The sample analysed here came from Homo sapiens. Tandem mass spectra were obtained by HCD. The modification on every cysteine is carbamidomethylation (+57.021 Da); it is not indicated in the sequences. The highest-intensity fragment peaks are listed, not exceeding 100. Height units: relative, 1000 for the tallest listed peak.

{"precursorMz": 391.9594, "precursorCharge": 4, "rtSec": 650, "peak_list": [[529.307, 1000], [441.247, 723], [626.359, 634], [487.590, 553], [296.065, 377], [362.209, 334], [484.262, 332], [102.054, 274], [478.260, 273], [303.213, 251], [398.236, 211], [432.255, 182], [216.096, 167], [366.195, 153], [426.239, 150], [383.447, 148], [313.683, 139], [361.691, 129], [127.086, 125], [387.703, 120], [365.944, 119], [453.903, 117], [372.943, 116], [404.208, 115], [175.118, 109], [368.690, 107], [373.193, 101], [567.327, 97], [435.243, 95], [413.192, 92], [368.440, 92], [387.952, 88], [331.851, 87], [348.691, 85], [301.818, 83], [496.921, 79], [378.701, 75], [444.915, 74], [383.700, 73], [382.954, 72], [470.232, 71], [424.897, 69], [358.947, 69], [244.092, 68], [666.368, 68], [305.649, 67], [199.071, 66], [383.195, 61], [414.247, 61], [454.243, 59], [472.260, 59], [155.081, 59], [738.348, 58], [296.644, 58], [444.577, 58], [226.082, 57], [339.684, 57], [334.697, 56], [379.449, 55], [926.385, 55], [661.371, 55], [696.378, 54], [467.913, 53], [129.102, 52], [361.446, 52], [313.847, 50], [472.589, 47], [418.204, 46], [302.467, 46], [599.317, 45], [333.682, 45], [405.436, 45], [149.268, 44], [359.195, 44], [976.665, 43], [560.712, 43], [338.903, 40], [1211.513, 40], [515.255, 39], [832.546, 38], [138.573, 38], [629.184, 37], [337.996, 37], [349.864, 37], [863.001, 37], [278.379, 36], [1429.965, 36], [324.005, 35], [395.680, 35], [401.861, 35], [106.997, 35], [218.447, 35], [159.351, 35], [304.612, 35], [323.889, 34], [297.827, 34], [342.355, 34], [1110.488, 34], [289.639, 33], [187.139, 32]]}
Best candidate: NEEGRKAGPPPEKR (0.99)
Molecular formula: C65H109N23O22
Theoretical neutral mass: 1563.8118 Da
Bond coverage: 10 of 13
Species: Homo sapiens
Measured neutral mass: 1563.808 Da
Order taken from the database: G4-K6, A7-G8
Assignments: 102.054 -> Imm-E; 127.086 -> internal-GP-CO; 155.081 -> internal-GP; 175.118 -> y1; 216.096 -> a2; 226.082 -> b2-H2O; 244.092 -> b2; 303.213 -> y2; 313.683 -> y5++; 362.209 -> y6++; 387.703 -> prec-NH3++++; 387.952 -> prec-NH3++++ isotope; 398.236 -> y11+++; 413.192 -> b8-NH3++; 414.247 -> y3-H2O; 426.239 -> y8++; 432.255 -> y3; 441.247 -> y12+++; 470.232 -> b9++; 484.262 -> y13+++; 529.307 -> y4; 626.359 -> y5; 661.371 -> y12++